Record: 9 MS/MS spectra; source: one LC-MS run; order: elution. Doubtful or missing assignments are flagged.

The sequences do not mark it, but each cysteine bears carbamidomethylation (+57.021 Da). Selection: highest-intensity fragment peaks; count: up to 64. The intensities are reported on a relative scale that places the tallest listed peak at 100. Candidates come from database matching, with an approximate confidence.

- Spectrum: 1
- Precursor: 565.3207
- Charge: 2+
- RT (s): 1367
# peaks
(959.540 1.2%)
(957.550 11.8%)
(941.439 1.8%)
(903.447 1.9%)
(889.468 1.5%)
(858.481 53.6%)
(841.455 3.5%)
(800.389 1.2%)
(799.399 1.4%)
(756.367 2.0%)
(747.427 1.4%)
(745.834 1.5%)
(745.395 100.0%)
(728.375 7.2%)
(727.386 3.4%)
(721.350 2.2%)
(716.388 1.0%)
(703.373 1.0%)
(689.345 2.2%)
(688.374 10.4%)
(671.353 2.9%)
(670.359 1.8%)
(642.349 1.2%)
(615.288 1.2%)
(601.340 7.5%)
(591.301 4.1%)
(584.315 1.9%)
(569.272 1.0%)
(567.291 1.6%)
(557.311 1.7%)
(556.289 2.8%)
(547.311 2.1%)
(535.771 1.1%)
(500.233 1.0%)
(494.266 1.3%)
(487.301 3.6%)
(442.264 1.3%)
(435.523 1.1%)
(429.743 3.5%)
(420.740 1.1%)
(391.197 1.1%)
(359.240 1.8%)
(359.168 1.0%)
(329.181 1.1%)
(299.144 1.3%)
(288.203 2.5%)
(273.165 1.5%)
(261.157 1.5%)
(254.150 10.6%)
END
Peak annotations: [(288.203, "y2"), (359.240, "y3"), (487.301, "y4"), (601.340, "y5"), (688.374, "y6"), (745.395, "y7"), (858.481, "y8"), (429.743, "y8^2"), (957.550, "y9"), (442.264, "b5"), (584.315, "y5-NH3"), (670.359, "y6-H2O"), (671.353, "y6-NH3"), (727.386, "y7-H2O"), (728.375, "y7-NH3"), (841.455, "y8-NH3"), (420.740, "y8-H2O^2"), (254.150, "b3-H2O")]
Rank 1: ATVIGSNQAIR
Conf.: secure, 99%
Monoisotopic mass: 1128.6251 Da; Error: +1.5 ppm; Order not fixed by the main ion series: A1-T2, I10-R11

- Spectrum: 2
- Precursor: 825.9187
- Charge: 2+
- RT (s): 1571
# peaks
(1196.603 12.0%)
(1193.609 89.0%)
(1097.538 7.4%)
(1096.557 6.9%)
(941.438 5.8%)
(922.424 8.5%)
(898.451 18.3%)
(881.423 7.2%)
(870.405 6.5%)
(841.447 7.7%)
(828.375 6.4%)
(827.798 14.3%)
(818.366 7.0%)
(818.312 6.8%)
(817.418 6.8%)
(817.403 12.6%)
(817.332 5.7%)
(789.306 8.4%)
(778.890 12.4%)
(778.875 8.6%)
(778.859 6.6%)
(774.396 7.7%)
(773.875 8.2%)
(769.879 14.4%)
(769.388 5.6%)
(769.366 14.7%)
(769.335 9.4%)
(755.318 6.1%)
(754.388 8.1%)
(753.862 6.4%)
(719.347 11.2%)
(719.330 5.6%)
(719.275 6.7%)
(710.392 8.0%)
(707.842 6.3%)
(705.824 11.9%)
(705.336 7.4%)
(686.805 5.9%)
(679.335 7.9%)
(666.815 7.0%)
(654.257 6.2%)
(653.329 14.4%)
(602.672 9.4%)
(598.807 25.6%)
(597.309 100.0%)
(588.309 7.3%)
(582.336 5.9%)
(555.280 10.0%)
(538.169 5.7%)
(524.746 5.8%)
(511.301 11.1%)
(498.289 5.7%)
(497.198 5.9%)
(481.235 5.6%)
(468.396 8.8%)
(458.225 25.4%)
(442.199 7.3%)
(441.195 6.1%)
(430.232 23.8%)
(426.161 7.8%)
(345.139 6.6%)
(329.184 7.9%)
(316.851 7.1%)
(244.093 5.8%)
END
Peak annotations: [(511.301, "y4"), (582.336, "y5"), (710.392, "y6"), (841.447, "y7"), (898.451, "y8"), (1096.557, "y10"), (1193.609, "y11"), (597.309, "y11^2"), (769.366, "y14^2"), (329.184, "b3"), (458.225, "b4"), (555.280, "b5"), (941.438, "b9"), (881.423, "y8-NH3"), (588.309, "y11-H2O^2"), (653.329, "y12-NH3^2"), (441.195, "b4-NH3"), (430.232, "a4"), (817.403, "precursor-NH3^2"), (244.093, "NE internal"), (345.139, "TNE internal")]
Rank 1: ITNEPPTGMQANLHK
Conf.: secure, 99%
Monoisotopic mass: 1649.8195 Da; Error: +2.0 ppm; Order not fixed by the main ion series: T2-N3, P6-T7, N12-K15

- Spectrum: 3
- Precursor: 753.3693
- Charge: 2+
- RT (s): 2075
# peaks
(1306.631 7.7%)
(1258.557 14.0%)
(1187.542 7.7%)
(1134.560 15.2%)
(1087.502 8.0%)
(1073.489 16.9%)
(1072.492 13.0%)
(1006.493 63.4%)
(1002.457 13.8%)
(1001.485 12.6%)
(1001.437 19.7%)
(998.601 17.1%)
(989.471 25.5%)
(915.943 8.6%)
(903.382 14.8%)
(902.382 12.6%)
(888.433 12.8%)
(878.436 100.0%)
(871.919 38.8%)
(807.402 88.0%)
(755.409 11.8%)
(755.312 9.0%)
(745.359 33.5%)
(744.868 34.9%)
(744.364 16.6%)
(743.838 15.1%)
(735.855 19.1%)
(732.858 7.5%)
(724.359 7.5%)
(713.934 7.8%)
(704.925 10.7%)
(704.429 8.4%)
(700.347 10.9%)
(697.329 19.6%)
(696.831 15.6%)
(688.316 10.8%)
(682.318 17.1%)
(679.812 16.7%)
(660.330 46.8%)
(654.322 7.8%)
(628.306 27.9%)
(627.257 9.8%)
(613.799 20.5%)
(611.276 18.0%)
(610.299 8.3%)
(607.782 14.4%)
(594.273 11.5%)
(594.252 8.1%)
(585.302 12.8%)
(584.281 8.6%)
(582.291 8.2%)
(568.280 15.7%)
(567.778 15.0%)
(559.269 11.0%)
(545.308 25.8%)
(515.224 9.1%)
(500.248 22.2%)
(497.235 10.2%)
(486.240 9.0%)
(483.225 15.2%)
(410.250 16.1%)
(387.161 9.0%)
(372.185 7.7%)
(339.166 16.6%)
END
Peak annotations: [(545.308, "y4"), (660.330, "y5"), (807.402, "y6"), (878.436, "y7"), (1006.493, "y8"), (1134.560, "y9"), (567.778, "y9^2"), (696.831, "y12^2"), (372.185, "b4"), (500.248, "b5"), (628.306, "b6"), (989.471, "y8-NH3"), (559.269, "y9-NH3^2"), (688.316, "y12-NH3^2"), (483.225, "b5-NH3"), (610.299, "b6-H2O"), (611.276, "b6-NH3"), (682.318, "b7-NH3"), (744.364, "precursor-H2O^2"), (744.868, "precursor-NH3^2"), (387.161, "SGNQ internal"), (568.280, "y9^2 13C"), (697.329, "y12^2 13C")]
Rank 1: LSGNQQAFDEQLR
Conf.: secure, 99%
Monoisotopic mass: 1504.7270 Da; Error: -2.0 ppm; Order not fixed by the main ion series: S2-N4, E10-R13

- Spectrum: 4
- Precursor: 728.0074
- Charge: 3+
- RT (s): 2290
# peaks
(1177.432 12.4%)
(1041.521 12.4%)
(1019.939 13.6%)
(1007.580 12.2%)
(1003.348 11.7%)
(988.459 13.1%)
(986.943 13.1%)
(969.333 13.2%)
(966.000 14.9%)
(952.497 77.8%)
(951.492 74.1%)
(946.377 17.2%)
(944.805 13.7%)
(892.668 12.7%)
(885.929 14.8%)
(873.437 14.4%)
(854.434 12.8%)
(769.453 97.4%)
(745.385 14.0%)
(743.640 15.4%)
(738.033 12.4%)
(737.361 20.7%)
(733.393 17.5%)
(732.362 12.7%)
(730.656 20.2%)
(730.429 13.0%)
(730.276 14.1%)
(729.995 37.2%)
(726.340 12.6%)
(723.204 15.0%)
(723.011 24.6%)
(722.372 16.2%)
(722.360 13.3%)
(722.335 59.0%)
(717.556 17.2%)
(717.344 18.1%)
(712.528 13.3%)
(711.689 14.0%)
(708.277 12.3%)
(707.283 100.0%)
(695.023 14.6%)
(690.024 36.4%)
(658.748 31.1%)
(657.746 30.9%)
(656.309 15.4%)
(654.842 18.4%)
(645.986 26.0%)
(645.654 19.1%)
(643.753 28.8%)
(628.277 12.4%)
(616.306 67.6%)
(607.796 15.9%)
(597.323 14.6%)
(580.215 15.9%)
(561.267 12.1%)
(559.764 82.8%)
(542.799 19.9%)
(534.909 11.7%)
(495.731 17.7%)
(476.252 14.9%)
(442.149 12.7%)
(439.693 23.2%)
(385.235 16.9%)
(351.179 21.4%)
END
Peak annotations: [(769.453, "y8"), (385.235, "y8^2"), (654.842, "y13^2"), (645.654, "y19^3"), (442.149, "b4"), (1003.348, "b9"), (1177.432, "b11"), (657.746, "b12^2"), (707.283, "b13^2"), (580.215, "b11-H2O^2"), (722.335, "precursor-NH3^3"), (645.986, "y19^3 13C")]
Rank 1: CSHGSVMDESSHVPAIGGINK
Conf.: probable, 90%
Monoisotopic mass: 2180.9943 Da; Error: +2.8 ppm; Order not fixed by the main ion series: C1-S2, H3-G4, S5-D8, P14-K21

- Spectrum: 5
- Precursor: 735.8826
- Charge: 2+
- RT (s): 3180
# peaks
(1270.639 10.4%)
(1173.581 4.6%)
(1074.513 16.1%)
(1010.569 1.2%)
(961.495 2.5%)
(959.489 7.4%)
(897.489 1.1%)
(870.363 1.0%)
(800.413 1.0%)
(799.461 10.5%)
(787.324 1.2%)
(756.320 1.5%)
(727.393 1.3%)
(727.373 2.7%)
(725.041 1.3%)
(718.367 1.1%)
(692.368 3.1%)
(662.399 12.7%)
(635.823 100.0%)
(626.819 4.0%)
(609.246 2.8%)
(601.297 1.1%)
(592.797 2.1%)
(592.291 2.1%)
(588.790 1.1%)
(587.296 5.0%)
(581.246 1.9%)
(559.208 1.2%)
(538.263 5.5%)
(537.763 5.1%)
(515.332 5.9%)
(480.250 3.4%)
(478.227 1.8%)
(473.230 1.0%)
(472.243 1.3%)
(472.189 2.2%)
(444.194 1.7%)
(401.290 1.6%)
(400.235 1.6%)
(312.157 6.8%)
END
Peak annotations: [(401.290, "y3"), (515.332, "y4"), (662.399, "y5"), (799.461, "y6"), (400.235, "y6^2"), (959.489, "y7"), (480.250, "y7^2"), (1074.513, "y8"), (537.763, "y8^2"), (1173.581, "y9"), (587.296, "y9^2"), (1270.639, "y10"), (635.823, "y10^2"), (692.368, "y11^2"), (592.291, "b10^2"), (626.819, "y10-H2O^2"), (727.373, "precursor-NH3^2"), (312.157, "PVD internal"), (472.189, "PVDC internal"), (559.208, "CHFN internal"), (609.246, "PVDCH internal"), (756.320, "PVDCHF internal"), (538.263, "y8^2 13C"), (592.797, "b10^2 13C")]
Rank 1: SLPVDCHFNIIR
Conf.: secure, 99%
Monoisotopic mass: 1469.7449 Da; Error: +3.9 ppm; Order not fixed by the main ion series: I11-R12

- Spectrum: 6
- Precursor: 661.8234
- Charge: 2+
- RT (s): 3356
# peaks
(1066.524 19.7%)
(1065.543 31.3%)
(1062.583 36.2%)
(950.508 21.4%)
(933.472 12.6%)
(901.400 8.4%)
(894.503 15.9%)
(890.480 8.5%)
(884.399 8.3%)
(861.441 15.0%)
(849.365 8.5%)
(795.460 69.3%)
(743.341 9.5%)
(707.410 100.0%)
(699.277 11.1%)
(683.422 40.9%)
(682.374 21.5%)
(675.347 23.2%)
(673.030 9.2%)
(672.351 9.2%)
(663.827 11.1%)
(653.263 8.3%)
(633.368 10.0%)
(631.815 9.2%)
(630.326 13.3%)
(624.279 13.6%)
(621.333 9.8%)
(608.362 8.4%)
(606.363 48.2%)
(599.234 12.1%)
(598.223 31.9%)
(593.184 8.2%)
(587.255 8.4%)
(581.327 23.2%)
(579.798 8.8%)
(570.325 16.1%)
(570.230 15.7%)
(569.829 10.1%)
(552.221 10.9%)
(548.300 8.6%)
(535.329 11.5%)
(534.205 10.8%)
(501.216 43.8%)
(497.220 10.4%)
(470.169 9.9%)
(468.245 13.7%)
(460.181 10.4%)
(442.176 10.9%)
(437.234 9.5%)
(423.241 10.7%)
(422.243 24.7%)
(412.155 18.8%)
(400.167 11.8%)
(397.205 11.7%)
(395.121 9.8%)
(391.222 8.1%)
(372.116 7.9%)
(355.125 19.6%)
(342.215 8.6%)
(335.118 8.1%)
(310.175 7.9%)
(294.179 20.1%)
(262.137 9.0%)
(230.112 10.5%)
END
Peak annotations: [(294.179, "y2"), (422.243, "y3"), (535.329, "y4"), (606.363, "y5"), (707.410, "y6"), (950.508, "y8"), (901.400, "b8"), (933.472, "y8-NH3"), (355.125, "b3-H2O"), (598.223, "b5-H2O"), (699.277, "b6-H2O")]
Rank 1: EENGWTAIQFK
Conf.: secure, 99%
Monoisotopic mass: 1321.6303 Da; Error: +1.5 ppm; Order not fixed by the main ion series: E1-N3, G4-W5, F10-K11

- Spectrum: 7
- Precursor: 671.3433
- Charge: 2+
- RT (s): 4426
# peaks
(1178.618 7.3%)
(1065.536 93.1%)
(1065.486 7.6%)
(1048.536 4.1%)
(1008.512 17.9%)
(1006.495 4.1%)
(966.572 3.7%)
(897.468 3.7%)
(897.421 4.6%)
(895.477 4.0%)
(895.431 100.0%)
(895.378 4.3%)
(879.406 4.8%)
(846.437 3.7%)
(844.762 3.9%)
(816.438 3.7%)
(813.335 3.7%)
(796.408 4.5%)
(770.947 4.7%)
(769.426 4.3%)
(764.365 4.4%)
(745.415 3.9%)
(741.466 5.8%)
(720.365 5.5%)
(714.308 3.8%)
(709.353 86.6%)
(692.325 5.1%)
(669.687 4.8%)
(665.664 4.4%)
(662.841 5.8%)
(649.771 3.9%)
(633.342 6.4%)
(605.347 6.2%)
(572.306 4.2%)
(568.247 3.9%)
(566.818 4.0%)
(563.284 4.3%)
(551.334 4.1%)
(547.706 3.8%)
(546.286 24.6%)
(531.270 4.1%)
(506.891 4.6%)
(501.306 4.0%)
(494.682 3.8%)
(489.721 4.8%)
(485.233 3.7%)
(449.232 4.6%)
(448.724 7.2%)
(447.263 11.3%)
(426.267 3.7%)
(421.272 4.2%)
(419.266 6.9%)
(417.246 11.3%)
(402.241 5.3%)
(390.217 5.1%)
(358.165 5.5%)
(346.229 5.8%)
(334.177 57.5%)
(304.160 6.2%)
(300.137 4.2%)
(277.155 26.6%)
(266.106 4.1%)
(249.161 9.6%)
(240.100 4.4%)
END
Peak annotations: [(304.160, "y2"), (417.246, "y3"), (546.286, "y4"), (709.353, "y5"), (895.431, "y6"), (1008.512, "y7"), (1065.536, "y8"), (1178.618, "y9"), (277.155, "b2"), (334.177, "b3"), (447.263, "b4"), (633.342, "b5"), (796.408, "b6"), (692.325, "y5-NH3"), (249.161, "a2"), (419.266, "a4"), (605.347, "a5"), (662.841, "precursor-NH3^2")]
Rank 1: YLGLWYEIER
Conf.: secure, 99%
Monoisotopic mass: 1340.6765 Da; Error: -3.3 ppm; Order not fixed by the main ion series: E9-R10

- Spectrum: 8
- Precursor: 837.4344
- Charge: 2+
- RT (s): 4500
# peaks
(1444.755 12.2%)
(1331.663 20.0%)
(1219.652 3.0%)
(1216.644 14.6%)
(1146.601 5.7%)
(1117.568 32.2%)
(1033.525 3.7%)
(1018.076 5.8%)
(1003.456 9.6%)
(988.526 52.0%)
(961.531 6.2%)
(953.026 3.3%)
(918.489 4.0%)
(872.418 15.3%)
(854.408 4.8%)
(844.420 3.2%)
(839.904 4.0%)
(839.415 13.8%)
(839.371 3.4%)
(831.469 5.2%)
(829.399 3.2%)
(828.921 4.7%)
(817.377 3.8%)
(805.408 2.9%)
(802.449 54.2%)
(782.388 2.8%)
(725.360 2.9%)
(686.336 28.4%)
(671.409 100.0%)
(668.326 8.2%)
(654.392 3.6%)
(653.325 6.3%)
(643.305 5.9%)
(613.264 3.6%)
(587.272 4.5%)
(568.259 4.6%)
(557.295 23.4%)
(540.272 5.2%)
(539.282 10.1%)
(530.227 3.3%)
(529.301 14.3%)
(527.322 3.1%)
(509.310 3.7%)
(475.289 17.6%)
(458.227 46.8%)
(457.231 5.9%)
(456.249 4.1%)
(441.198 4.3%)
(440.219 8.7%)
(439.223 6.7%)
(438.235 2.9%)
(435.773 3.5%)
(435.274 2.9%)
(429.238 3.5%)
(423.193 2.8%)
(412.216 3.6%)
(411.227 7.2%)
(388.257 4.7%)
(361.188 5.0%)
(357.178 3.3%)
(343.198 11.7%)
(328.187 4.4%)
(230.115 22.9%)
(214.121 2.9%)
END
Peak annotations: [(388.257, "y3"), (475.289, "y4"), (671.409, "y6"), (802.449, "y7"), (988.526, "y8"), (1117.568, "y9"), (1216.644, "y10"), (1331.663, "y11"), (1444.755, "y12"), (230.115, "b2"), (343.198, "b3"), (458.227, "b4"), (557.295, "b5"), (686.336, "b6"), (872.418, "b7"), (1003.456, "b8"), (440.219, "b4-H2O"), (441.198, "b4-NH3"), (539.282, "b5-H2O"), (540.272, "b5-NH3"), (668.326, "b6-H2O"), (854.408, "b7-H2O"), (529.301, "a5"), (844.420, "a7"), (828.921, "precursor-NH3^2"), (328.187, "LDV internal"), (357.178, "QLD internal"), (456.249, "QLDV internal"), (457.231, "LDVE internal"), (530.227, "DVEW internal")]
Rank 1: TQLDVEWMPVSQLK
Conf.: secure, 99%
Monoisotopic mass: 1672.8494 Da; Error: +2.9 ppm; Order not fixed by the main ion series: T1-Q2, P9-V10, Q12-K14

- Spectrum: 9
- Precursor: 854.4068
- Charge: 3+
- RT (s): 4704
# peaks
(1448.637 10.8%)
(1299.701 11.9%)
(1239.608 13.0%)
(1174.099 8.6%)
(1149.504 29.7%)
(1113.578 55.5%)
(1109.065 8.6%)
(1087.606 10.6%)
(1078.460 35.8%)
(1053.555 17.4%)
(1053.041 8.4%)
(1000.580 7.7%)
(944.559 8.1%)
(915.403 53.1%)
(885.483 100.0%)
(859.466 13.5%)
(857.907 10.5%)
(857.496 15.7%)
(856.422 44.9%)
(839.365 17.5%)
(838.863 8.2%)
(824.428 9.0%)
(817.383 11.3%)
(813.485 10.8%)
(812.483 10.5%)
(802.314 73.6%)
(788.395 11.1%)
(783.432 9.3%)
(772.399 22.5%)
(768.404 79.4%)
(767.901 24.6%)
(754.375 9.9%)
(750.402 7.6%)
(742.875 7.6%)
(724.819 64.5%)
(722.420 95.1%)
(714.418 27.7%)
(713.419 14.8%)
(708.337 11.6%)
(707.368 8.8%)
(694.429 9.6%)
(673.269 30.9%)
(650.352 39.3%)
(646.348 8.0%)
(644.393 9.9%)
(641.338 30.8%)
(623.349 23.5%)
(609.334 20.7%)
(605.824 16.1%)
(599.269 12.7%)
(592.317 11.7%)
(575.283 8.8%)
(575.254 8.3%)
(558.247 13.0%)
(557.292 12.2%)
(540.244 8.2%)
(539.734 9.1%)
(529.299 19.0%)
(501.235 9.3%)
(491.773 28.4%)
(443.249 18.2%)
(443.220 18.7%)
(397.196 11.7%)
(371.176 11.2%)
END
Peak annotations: [(443.220, "y3"), (558.247, "y4"), (673.269, "y5"), (802.314, "y6"), (915.403, "y7"), (1078.460, "y8"), (539.734, "y8^2"), (1149.504, "y9"), (575.254, "y9^2"), (1448.637, "y12"), (724.819, "y12^2"), (838.863, "y14^2"), (623.349, "b6"), (722.420, "b7"), (885.483, "b8"), (1113.578, "b10"), (540.244, "y4-H2O"), (694.429, "a7"), (371.176, "PAMA internal"), (599.269, "PMPAMA internal"), (609.334, "PLQGNV internal")]
Rank 1: IPLQGNVYPMPAMAYIEDDHMR
Conf.: favoured, 65%
Next best: LPLQGNVYPMPAMAYIEDDHMR [outside chance, 30%]
Leucine and isoleucine cannot be told apart here.

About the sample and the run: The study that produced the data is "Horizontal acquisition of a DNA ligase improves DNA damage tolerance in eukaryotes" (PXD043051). This one is from Adineta vaga. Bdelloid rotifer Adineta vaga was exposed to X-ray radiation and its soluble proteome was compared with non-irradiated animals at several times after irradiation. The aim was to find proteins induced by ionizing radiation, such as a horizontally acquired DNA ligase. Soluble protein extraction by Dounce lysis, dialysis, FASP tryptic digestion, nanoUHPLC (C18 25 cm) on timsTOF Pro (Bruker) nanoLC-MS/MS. The sample: material: whole animal soluble protein extract. Protease used: trypsin. Spectra from timsTOF Pro.